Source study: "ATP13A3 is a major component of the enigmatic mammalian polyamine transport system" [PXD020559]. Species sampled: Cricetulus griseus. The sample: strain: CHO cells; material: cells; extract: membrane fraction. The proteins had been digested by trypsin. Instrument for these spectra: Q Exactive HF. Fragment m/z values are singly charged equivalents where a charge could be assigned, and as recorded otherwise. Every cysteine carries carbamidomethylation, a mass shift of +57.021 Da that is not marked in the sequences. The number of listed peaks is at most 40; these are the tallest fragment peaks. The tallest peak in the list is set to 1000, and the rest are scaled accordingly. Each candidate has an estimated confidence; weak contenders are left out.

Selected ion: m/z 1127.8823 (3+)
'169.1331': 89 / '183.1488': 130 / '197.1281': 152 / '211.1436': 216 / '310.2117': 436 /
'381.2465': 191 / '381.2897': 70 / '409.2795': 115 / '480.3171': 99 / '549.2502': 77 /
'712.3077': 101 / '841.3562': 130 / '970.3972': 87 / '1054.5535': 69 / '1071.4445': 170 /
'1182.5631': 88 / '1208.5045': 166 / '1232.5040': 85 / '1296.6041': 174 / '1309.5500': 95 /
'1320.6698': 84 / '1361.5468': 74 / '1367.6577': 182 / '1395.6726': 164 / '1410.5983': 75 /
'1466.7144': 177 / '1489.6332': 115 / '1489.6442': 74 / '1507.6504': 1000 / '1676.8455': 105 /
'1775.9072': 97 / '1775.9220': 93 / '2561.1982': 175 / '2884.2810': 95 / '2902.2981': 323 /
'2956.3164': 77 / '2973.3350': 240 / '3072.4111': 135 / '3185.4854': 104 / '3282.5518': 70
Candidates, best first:
1. VPLVAPEDLRDDVIENVPTTHTEEYSGEEK (confident, 99%)
Modified residues: none
Calculated mass: 3380.6260 Da
Share of listed intensity explained: 77%
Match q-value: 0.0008
Neutral mass: 3380.625 Da
Order taken from the database: P6-D8, L9-D12, V13-N16, S26-K30
Annotated peaks: a2 = 169.1331, int(PL-CO) = 183.1488, b2 = 197.1281, int(PL) = 211.1436, b3 = 310.2117, int(PLVA) = 381.2465, b4 = 409.2795, b5 = 480.3171, y5 = 549.2502, y6 = 712.3077, y7 = 841.3562, y8 = 970.3972, y9 = 1071.4445, y10 = 1208.5045, y11 = 1309.5500, b12 = 1320.6698, y12 = 1410.5983, y13-H2O = 1489.6442, y13 = 1507.6504, b16 = 1775.9220, y22 = 2561.1982, y25-H2O = 2884.2810, y25 = 2902.2981, y26-NH3 = 2956.3164, y26 = 2973.3350, y27 = 3072.4111, y28 = 3185.4854, y29 = 3282.5518